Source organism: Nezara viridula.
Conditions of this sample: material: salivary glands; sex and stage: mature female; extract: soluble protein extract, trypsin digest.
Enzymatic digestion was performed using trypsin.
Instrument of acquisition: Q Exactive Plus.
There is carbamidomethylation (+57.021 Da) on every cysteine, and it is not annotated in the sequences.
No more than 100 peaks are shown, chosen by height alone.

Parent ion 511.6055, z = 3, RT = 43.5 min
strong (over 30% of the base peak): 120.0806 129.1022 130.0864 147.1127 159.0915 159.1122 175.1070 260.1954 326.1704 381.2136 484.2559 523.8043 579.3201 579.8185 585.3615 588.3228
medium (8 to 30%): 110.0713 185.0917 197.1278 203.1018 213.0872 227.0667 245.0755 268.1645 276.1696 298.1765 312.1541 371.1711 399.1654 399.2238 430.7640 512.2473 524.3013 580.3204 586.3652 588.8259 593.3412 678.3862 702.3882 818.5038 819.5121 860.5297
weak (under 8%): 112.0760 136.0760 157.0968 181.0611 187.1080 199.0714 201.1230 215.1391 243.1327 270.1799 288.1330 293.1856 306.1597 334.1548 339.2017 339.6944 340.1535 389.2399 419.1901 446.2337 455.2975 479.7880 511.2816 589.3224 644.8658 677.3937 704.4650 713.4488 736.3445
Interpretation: EDIEWFKPVELK, probability 99%
Theoretical neutral mass: 1531.7922 Da; Share of listed intensity explained: 59%; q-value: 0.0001; Protein match: Pre-rRNA-processing protein TSR1 homolog (NEZAVI_LOCUS1408, A0A9P0GXW5); Taxon: Nezara viridula; Precursor neutral mass: 1531.795 Da; Stretches of unproven order: P8-V9
Matched peaks: 129.1022 [y1-18] | 585.3615 [y5] | 579.3201 [y9-18(2+)] | 326.1704 [int PVE] | 130.0864 [y1-17] | 260.1954 [y2] | 523.8043 [y8(2+)] | 120.0806 [imm. F] | 147.1127 [y1] | 159.0915 [imm. W] | 588.3228 [y9(2+)] | 579.8185 [y9-18(2+) M+1] | 524.3013 [y8(2+) M+1] | 588.8259 [y9(2+) M+1] | 197.1278 [int PV] | 227.0667 [b2-18] | 586.3652 [y5 M+1] | 860.5297 [y7] | 276.1696 [int FK] | 580.3204 [y9-18(2+) M+2] | 430.7640 [y7(2+)] | 702.3882 [y11(2+)] | 245.0755 [b2] | 334.1548 [int WF] | 589.3224 [y9(2+) M+2] | 644.8658 [y10(2+)] | 306.1597 [int WF-28] | 243.1327 [int IE] | 293.1856 [y5(2+)] | 215.1391 [int IE-28] | 713.4488 [y6] | 389.2399 [y3] | 340.1535 [b3-18]